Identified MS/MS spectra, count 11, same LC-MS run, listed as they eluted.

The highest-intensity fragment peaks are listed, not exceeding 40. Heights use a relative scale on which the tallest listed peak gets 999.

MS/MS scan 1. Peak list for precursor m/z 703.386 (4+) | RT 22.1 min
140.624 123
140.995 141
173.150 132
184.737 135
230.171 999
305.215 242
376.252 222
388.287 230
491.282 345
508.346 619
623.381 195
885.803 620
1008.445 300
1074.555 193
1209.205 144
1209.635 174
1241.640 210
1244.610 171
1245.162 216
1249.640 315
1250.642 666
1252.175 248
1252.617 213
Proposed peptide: [TMTpro]-ADC[Carbamidomethyl]GQGDK[TMTpro]ADEK[TMTpro]DGK[TMTpro]
Assignment confidence: 90%
Competing matches: none
Modifications: a TMTpro tag on the N-terminus, carbamidomethylation on C3, a TMTpro tag on K8, a TMTpro tag on K12 and a TMTpro tag on K15
Backbone bonds with an ion: 4 of 14
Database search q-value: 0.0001
Neutral mass: 2809.515 Da
What each peak is:
- 508.346: y2
- 491.282: b2
- 1008.445: b7
- 305.215: intact tag
- 376.252: b1
- 1209.635: y14-NH3 2+

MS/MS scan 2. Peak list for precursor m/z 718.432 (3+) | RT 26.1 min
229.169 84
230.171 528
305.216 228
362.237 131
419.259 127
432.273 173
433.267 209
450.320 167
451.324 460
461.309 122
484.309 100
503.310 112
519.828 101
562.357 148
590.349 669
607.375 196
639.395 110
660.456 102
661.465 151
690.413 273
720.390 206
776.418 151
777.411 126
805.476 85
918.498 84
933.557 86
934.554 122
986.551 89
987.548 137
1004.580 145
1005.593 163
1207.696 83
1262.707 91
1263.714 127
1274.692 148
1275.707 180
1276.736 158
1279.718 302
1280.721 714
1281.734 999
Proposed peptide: [TMTpro]-K[TMTpro]TEAPAAAGPEAK[TMTpro]
Assignment confidence: 90%
Competing matches: none
Modifications: a TMTpro tag on the N-terminus, a TMTpro tag on K1 and a TMTpro tag on K13
Backbone bonds with an ion: 5 of 12
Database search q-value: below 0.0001
Neutral mass: 2152.274 Da
What each peak is:
- 451.324: y1
- 305.216: intact tag
- 639.395: b7 2+
- 519.828: b4 2+
- 484.309: b3 2+
- 805.476: y5

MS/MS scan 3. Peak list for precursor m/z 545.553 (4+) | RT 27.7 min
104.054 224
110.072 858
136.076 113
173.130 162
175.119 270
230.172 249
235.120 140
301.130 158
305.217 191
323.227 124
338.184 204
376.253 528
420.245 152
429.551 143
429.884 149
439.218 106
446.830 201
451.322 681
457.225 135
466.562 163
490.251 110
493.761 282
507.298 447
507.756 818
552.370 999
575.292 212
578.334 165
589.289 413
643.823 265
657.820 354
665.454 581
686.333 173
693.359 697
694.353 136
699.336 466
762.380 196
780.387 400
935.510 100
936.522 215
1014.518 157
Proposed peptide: [TMTpro]-AMADSPHYHTVLTK[TMTpro]
Assignment confidence: 99%
Competing matches: none
Modifications: a TMTpro tag on the N-terminus and a TMTpro tag on K14
Backbone bonds with an ion: 11 of 13
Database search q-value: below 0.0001
Neutral mass: 2178.183 Da
What each peak is:
- 552.370: y2
- 110.072: immonium H
- 507.756: b7 2+
- 693.359: b4
- 451.322: y1
- 665.454: y3
- 376.253: b1
- 699.336: b10-H2O 2+
- 507.298: b2
- 589.289: b8 2+
- 780.387: b5
- 657.820: b9 2+
- 104.054: immonium M
- 338.184: internal HTV
- 762.380: b5-H2O
- 305.217: intact tag
- 578.334: b3
- 301.130: internal HY
- 1014.518: b7
- 235.120: internal PH
- 136.076: immonium Y

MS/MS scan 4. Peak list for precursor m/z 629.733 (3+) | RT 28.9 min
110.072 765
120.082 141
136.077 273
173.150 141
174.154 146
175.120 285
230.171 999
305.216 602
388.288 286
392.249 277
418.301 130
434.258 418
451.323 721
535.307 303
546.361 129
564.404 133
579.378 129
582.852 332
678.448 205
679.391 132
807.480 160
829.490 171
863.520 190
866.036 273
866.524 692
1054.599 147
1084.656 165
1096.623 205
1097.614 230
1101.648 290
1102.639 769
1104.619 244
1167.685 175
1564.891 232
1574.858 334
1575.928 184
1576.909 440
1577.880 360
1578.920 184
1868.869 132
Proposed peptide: [TMTpro]-ETIK[TMTpro]ENIK[TMTpro]
Assignment confidence: 99%
Competing matches: none
Modifications: a TMTpro tag on the N-terminus, a TMTpro tag on K4 and a TMTpro tag on K8
Backbone bonds with an ion: 6 of 7
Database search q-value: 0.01
Neutral mass: 1886.177 Da
What each peak is:
- 451.323: y1
- 305.216: intact tag
- 434.258: b1
- 535.307: b2
- 678.448: y3
- 807.480: y4
- 564.404: y2

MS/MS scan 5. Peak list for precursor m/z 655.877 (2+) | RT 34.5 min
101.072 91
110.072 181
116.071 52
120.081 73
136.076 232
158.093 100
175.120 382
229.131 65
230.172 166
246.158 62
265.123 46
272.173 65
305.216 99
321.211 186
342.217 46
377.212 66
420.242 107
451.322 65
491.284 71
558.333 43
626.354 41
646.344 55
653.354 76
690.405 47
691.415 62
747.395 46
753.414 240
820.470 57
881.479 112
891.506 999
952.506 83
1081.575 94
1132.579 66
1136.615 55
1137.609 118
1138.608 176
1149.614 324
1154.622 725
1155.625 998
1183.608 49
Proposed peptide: [TMTpro]-DAYVQALAR
Assignment confidence: 99%
Competing matches: none
Modifications: a TMTpro tag on the N-terminus
Backbone bonds with an ion: 7 of 8
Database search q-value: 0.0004
Neutral mass: 1309.739 Da
What each peak is:
- 891.506: y8
- 175.120: y1
- 753.414: b4
- 136.076: immonium Y
- 881.479: b5
- 420.242: b1
- 158.093: y1-NH3
- 305.216: intact tag
- 101.072: immonium Q
- 952.506: b6
- 491.284: b2
- 229.131: y2-NH3
- 246.158: y2
- 820.470: y7
- 1136.615: b8
- 342.217: y3-NH3
- 558.333: y5
- 626.354: a3

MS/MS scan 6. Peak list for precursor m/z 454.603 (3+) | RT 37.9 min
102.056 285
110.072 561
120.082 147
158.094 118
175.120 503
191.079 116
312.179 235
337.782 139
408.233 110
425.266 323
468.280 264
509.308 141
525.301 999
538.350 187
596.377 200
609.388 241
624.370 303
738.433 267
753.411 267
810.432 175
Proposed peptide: [TMTpro]-YGVEALLHR
Assignment confidence: 99%
Competing matches: none
Modifications: a TMTpro tag on the N-terminus
Backbone bonds with an ion: 8 of 8
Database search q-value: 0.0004
Neutral mass: 1360.787 Da
What each peak is:
- 525.301: b2
- 110.072: immonium H
- 175.120: y1
- 425.266: y3
- 624.370: b3
- 102.056: immonium E
- 753.411: b4
- 738.433: y6
- 468.280: b1
- 609.388: y5
- 312.179: y2
- 596.377: a3
- 538.350: y4
- 158.094: y1-NH3
- 408.233: y3-NH3

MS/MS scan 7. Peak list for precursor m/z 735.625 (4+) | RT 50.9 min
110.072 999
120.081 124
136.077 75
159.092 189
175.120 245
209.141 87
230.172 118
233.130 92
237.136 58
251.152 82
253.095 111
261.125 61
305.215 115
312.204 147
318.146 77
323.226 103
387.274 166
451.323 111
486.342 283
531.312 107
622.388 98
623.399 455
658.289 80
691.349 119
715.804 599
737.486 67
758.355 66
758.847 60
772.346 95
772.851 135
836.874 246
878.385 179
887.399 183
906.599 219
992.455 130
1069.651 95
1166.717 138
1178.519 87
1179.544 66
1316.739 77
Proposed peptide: [TMTpro]-PEC[Carbamidomethyl]WDGEHDIETPYGLLHVVIR
Assignment confidence: 99%
Competing matches: none
Modifications: a TMTpro tag on the N-terminus and carbamidomethylation on C3
Backbone bonds with an ion: 15 of 21
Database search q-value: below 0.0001
Neutral mass: 2938.471 Da
What each peak is:
- 110.072: immonium H
- 715.804: b9 2+
- 623.399: y5
- 486.342: y4
- 836.874: b11 2+
- 175.120: y1
- 906.599: y8
- 159.092: immonium W
- 887.399: b12 2+
- 878.385: b12-H2O 2+
- 387.274: y3
- 312.204: y5 2+
- 1166.717: y10
- 772.851: b10 2+ isotope
- 992.455: b5
- 691.349: b3
- 305.215: intact tag
- 253.095: internal HD
- 531.312: b2
- 1069.651: y9
- 772.346: b10 2+
- 233.130: internal PY-CO
- 209.141: internal HV-CO
- 1178.519: b7
- 251.152: internal LH
- 658.289: b8 2+
- 318.146: internal PYG
- 136.077: immonium Y
- 261.125: internal PY
- 237.136: internal HV

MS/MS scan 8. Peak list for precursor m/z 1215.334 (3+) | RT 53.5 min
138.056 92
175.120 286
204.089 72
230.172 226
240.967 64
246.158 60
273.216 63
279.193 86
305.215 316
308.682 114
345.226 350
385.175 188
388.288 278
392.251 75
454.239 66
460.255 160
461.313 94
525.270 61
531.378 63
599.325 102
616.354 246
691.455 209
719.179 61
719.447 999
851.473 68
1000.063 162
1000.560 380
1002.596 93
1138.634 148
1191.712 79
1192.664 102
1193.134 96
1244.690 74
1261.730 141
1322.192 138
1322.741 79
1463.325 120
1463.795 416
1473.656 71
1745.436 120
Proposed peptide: [Acetyl]-MLK[TMTpro]PSVTSAPTADMATLTVVQPLTLDRDVAR
Assignment confidence: 90%
Competing matches: none
Modifications: acetylation on the N-terminus and a TMTpro tag on K3
Backbone bonds with an ion: 9 of 30
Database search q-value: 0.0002
Neutral mass: 3642.980 Da
What each peak is:
- 719.447: b3
- 1000.560: y18 2+ isotope
- 345.226: y3
- 305.215: intact tag
- 175.120: y1
- 616.354: y5
- 691.455: a3
- 385.175: internal PTAD
- 1000.063: y18 2+
- 460.255: y4
- 1138.634: y10-NH3
- 1261.730: b9
- 308.682: y5 2+
- 599.325: y5-NH3
- 1002.596: b6
- 1244.690: b9-NH3
- 246.158: y2

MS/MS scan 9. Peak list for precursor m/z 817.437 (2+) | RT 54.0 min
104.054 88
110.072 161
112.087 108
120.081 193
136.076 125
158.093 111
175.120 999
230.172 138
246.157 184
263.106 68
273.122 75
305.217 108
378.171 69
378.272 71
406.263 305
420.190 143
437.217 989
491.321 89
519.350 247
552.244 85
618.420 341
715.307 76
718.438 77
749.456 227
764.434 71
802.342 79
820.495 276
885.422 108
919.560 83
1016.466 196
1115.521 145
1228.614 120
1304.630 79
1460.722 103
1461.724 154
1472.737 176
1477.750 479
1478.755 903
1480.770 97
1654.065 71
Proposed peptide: [TMTpro]-TLVMAVYDFDR
Assignment confidence: 99%
Competing matches: none
Modifications: a TMTpro tag on the N-terminus
Backbone bonds with an ion: 9 of 10
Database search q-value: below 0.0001
Neutral mass: 1632.859 Da
What each peak is:
- 175.120: y1
- 437.217: y3
- 618.420: b3
- 406.263: b1
- 820.495: b5
- 519.350: b2
- 749.456: b4
- 1016.466: y8
- 120.081: immonium F
- 1115.521: y9
- 420.190: y3-NH3
- 136.076: immonium Y
- 1228.614: y10
- 158.093: y1-NH3
- 885.422: y7
- 112.087: immonium R-NH3
- 305.217: intact tag
- 104.054: immonium M
- 552.244: y4
- 919.560: b6
- 715.307: y5
- 273.122: y2-NH3
- 378.272: a1
- 263.106: internal DF

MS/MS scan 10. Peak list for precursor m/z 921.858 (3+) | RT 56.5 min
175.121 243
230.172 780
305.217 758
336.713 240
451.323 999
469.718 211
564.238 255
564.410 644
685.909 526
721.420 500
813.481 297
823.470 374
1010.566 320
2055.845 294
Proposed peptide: [TMTpro]-YNQLK[TMTpro]DAIAQAEMDLK[TMTpro]
Assignment confidence: 90%
Competing matches: none
Modifications: a TMTpro tag on the N-terminus, a TMTpro tag on K5 and a TMTpro tag on K16
Backbone bonds with an ion: 7 of 15
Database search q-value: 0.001
Neutral mass: 2762.552 Da
What each peak is:
- 451.323: y1
- 305.217: intact tag
- 564.410: y2
- 685.909: b6 2+
- 721.420: b7 2+
- 823.470: b4
- 1010.566: y6
- 813.481: b9 2+

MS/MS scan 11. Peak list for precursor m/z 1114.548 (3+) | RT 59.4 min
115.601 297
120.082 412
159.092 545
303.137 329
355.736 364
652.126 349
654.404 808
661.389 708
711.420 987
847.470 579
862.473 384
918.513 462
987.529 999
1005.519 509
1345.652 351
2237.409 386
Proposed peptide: [TMTpro]-ELNWASINSFC[Carbamidomethyl]EQLNEDFEGPPLATR
Assignment confidence: 90%
Competing matches: none
Modifications: a TMTpro tag on the N-terminus and carbamidomethylation on C11
Backbone bonds with an ion: 8 of 25
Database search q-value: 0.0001
Neutral mass: 3340.622 Da
What each peak is:
- 987.529: y9
- 711.420: y7
- 654.404: y6
- 661.389: b3
- 847.470: b4
- 159.092: immonium W
- 1005.519: b6
- 918.513: b5
- 120.082: immonium F
- 1345.652: y12

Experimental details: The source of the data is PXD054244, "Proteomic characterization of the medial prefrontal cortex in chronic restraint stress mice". Sample source (organism): Mus musculus. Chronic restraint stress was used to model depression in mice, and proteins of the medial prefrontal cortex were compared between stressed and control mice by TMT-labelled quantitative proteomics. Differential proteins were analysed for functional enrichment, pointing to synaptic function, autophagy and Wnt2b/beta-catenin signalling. Conditions of this sample: material: medial prefrontal cortex. Enzyme used for proteolysis: trypsin. Which instrument? Orbitrap Fusion Lumos.